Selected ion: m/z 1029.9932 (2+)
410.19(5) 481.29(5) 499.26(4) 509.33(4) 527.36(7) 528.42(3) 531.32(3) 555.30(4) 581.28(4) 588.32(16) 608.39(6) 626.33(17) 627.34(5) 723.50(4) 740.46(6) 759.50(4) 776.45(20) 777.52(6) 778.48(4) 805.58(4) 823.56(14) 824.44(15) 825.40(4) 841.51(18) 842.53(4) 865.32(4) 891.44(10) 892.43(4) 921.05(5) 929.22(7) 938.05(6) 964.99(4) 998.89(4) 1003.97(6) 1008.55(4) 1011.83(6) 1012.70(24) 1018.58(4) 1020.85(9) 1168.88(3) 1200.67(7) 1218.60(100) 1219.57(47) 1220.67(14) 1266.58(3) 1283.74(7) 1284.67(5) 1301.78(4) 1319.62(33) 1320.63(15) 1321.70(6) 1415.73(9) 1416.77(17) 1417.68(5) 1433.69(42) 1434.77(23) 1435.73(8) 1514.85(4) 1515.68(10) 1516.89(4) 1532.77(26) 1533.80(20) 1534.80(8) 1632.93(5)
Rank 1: ALGADVVNTPTEDGMGGAIDR (almost certain)
PTMs: none | Monoisotopic mass: 2057.9688 Da | Mass error: +1.5 ppm | Cleavages seen: 9 of 20 | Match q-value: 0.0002 | Precursor neutral mass: 2057.972 Da | Stretches of unproven order: A1-L2, G3-V6, P10-E12, G14-M15, G17-R21
Identified fragments: 531.32 [y5], 588.32 [y6], 776.45 [y8], 891.44 [y9], 1218.60 [y12], 1319.62 [y13], 1433.69 [y14], 1532.77 [y15], 938.05 [y19++], 527.36 [b6], 626.33 [b7], 740.46 [b8], 841.51 [b9], 1283.74 [b13], 1200.67 [y12-H2O], 1301.78 [y13-H2O], 1415.73 [y14-H2O], 1514.85 [y15-H2O], 1515.68 [y15-NH3], 410.19 [b5-H2O], 509.33 [b6-H2O], 608.39 [b7-H2O], 723.50 [b8-NH3], 823.56 [b9-H2O], 824.44 [b9-NH3], 1266.58 [b13-NH3], 499.26 [a6], 1020.85 [prec-H2O++], 528.42 [b6 isotope], 627.34 [b7 isotope], 777.52 [y8 isotope], 825.40 [b9-NH3 isotope], 842.53 [b9 isotope], 892.43 [y9 isotope], 1219.57 [y12 isotope], 1284.67 [b13 isotope], 1320.63 [y13 isotope], 1434.77 [y14 isotope], 1533.80 [y15 isotope]

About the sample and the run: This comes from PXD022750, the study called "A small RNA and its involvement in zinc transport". In terms of species, the sample is from Haloferax volcanii. The study characterises the small RNA s479 of the halophilic archaeon Haloferax volcanii by comparing a s479 deletion strain with the wild type. Triplicate cultures of each strain were split into cytosolic and membrane fractions, and each fraction was analysed by label-free GeLC-MS/MS to find proteins under s479 control. Sample conditions: strain: H66; genotype: wild type; material: cells; extract: cytosolic fraction; medium: Hv-Ca medium with uracil; time: exponential phase (OD650 0.6-0.74). Cleavage enzyme: trypsin. Acquired on LTQ Orbitrap Velos with CID. Fragment m/z values are accurate only to about 0.5.